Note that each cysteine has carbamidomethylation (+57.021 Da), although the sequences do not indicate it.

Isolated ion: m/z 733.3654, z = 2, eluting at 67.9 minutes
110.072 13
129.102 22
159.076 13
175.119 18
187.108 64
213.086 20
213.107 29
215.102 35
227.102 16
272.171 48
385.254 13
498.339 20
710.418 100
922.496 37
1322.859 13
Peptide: DVGTGNPDPDLIPR, 99%
Elemental formula: C62H100N18O23; Theoretical neutral mass: 1464.7209 Da; Precursor mass error: -3.2 ppm; Bonds covered: 7 of 13; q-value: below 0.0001; Neutral mass: 1464.716 Da; Order taken from the database: D1-V2, G3-N6, P7-D8, P9-D10
Identified fragments:
ion	m/z
y1	175.12
y2	272.17
y3	385.25
y4	498.34
y6	710.42
y8	922.50
b2	215.10
a2	187.11
GT internal	159.08
PD internal	213.09

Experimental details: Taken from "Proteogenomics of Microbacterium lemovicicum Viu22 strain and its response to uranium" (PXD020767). The sample is from Microbacterium sp. LEw-1055. Digestion of the proteins employed trypsin. Spectra were acquired on Q Exactive HF.